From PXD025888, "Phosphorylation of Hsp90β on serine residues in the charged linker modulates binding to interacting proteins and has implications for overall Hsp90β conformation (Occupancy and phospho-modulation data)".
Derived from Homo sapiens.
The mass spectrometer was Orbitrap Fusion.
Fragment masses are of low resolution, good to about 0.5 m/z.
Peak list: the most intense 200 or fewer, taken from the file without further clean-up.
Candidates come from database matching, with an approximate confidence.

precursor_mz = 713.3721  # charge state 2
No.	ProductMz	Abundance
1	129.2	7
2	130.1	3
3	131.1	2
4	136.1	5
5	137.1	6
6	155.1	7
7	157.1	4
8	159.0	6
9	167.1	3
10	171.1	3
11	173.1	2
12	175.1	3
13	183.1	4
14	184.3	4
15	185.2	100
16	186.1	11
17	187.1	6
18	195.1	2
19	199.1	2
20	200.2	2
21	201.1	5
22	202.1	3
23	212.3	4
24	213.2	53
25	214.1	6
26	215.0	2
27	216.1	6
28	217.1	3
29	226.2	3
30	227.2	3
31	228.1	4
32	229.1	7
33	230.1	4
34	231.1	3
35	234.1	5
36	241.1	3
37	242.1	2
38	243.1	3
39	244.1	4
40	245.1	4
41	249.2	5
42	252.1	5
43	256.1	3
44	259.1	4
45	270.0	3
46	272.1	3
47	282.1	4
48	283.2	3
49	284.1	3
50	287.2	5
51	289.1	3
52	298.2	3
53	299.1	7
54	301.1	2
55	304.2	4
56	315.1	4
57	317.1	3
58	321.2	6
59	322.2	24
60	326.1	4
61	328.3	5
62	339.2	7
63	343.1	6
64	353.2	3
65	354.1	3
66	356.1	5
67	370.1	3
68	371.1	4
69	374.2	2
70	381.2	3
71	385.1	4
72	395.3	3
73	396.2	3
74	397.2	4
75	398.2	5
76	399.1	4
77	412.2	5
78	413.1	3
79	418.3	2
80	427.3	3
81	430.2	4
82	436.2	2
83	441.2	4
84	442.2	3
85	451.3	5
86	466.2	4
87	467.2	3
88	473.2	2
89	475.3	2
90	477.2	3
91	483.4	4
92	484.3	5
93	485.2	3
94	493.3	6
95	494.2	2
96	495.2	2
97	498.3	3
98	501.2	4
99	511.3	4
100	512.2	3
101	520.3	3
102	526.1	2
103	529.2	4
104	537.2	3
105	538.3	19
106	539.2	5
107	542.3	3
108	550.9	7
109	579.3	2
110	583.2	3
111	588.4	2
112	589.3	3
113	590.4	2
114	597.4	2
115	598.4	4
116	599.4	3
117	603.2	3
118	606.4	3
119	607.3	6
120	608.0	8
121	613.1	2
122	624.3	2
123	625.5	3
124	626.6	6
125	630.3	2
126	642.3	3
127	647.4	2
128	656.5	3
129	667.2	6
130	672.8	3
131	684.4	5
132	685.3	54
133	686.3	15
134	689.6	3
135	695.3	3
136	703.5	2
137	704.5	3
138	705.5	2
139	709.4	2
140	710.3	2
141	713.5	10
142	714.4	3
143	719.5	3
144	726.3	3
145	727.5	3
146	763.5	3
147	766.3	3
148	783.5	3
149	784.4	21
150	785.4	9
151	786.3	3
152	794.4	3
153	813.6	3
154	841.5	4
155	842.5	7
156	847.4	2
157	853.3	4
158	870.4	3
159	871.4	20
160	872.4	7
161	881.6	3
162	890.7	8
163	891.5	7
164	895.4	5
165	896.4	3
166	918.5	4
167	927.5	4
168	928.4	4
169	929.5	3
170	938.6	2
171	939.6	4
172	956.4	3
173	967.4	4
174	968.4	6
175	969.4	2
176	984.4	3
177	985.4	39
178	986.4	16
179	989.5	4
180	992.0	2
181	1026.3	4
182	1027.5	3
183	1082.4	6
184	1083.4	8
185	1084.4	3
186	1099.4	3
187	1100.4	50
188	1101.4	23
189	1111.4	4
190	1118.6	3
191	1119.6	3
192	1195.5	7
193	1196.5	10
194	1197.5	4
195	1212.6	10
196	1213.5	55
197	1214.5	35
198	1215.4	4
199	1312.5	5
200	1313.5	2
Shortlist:
#1 IVLDNSVFSEHR[+10.0083], probability 0.99
Mods: a heavy SILAC label on R12
Formula: C56[13C]6H98N14[15N]4O20
Theoretical neutral mass: 1424.7287 Da
Error: +0.6 ppm
Order not fixed by the main ion series: I1-V2, F8-S9, H11-R12
Fragment matches:
185.2 y1 or a2
213.2 b2
322.2 y2
441.2 b4
451.3 y3
538.3 y4 or b5-NH3
624.3 b6-H2O
642.3 b6
685.3 y5
686.3 y5 13C
784.4 y6
785.4 y6 13C
871.4 y7
872.4 y7 13C
985.4 y8
986.4 y8 13C
1082.4 y9-H2O
1083.4 y9-NH3
1084.4 y9-NH3 13C
1100.4 y9
1101.4 y9 13C
1196.5 y10-NH3
1197.5 y10-NH3 13C
1213.5 y10
1214.5 y10 13C